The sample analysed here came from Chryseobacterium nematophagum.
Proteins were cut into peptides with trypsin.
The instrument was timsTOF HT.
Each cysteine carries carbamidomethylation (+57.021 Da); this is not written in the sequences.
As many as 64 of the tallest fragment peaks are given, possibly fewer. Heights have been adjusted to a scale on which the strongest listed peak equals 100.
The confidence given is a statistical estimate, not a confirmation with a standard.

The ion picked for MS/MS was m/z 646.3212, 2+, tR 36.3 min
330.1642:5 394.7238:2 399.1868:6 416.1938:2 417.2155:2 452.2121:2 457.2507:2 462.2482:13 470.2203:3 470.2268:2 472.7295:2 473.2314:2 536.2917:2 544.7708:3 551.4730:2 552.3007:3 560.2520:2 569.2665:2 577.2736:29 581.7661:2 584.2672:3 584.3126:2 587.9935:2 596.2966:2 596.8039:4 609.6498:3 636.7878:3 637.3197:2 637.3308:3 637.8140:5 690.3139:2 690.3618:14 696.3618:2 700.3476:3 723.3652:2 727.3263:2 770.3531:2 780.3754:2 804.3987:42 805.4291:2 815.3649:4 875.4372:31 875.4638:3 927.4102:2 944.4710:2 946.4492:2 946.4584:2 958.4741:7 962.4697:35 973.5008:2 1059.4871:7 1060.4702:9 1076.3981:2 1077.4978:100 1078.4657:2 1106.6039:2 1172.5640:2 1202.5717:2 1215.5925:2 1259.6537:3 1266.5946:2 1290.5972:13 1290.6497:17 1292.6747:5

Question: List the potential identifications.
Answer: {"TLDSANIDWTR": "very high, 99%"}

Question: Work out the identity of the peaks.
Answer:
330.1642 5 b3+
394.7238 2 unassigned
399.1868 6 b4-H2O+
416.1938 2 unassigned
417.2155 2 unassigned
452.2121 2 unassigned
457.2507 2 unassigned
462.2482 13 y3+
470.2203 3 unassigned
470.2268 2 b5-H2O+
472.7295 2 y8-H2O++
473.2314 2 y8-H2O++ isotope
536.2917 2 unassigned
544.7708 3 unassigned
551.4730 2 unassigned
552.3007 3 unassigned
560.2520 2 y4-NH3+
569.2665 2 unassigned
577.2736 29 y4+
581.7661 2 unassigned
584.2672 3 b6-H2O+
584.3126 2 unassigned
587.9935 2 unassigned
596.2966 2 unassigned
596.8039 4 unassigned
609.6498 3 unassigned
636.7878 3 unassigned
637.3197 2 precursor-H2O++
637.3308 3 unassigned
637.8140 5 unassigned
690.3139 2 unassigned
690.3618 14 y5+
696.3618 2 unassigned
700.3476 3 unassigned
723.3652 2 unassigned
727.3263 2 unassigned
770.3531 2 unassigned
780.3754 2 unassigned
804.3987 42 y6+
805.4291 2 unassigned
815.3649 4 unassigned
875.4372 31 y7+
875.4638 3 unassigned
927.4102 2 unassigned
944.4710 2 unassigned
946.4492 2 unassigned
946.4584 2 unassigned
958.4741 7 unassigned
962.4697 35 y8+
973.5008 2 unassigned
1059.4871 7 y9-H2O+
1060.4702 9 y9-NH3+
1076.3981 2 unassigned
1077.4978 100 y9+
1078.4657 2 unassigned
1106.6039 2 unassigned
1172.5640 2 y10-H2O+
1202.5717 2 unassigned
1215.5925 2 unassigned
1259.6537 3 unassigned
1266.5946 2 unassigned
1290.5972 13 unassigned
1290.6497 17 unassigned
1292.6747 5 unassigned

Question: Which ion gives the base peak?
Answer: The ion y9+ accounts for m/z 1077.4978: the last 9 residues (DSANIDWTR), charge 1+.

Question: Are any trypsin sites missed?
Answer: No missed cleavages.

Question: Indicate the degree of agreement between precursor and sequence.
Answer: The error is +5.7 ppm relative to the theoretical m/z of 646.3175.

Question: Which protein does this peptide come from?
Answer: Uroporphyrinogen-III synthase (D1631_02310, A0A3M7TLA0), residues 146 to 156.